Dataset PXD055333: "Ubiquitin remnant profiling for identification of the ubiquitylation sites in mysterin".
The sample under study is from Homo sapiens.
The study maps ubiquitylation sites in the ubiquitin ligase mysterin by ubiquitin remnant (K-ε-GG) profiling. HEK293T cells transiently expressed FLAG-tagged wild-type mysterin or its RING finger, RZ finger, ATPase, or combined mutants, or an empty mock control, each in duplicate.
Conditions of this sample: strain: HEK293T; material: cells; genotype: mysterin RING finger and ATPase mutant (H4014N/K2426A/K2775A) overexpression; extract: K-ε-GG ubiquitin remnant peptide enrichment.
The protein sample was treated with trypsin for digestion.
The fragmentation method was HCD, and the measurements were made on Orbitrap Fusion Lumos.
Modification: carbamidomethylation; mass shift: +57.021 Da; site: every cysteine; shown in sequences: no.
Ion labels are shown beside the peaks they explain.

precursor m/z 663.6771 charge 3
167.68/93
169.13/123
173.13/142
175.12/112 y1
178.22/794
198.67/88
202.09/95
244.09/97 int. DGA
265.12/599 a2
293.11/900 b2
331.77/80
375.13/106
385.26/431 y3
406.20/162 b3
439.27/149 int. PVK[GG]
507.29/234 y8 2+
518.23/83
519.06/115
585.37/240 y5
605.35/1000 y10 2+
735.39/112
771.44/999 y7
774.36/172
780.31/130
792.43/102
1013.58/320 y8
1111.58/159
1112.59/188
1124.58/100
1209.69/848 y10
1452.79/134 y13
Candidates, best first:
  YEIMDGAPVK[GG]GESIPIR (confidence 99%)
Chemical formula: C87H141N23O28S
Monoisotopic mass: 1988.0037 Da
Error: +2.9 ppm
Backbone bonds with an ion: 9 of 16
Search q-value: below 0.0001
From protein: Vacuolar protein sorting-associated protein 26A (VPS26A, O75436)
Protein's organism: Homo sapiens
Observed mass: 1988.009 Da
Order not shown by the fragments: Y1-E2, D5-A7, P8-V9, G11-E12, S13-I14, P15-I16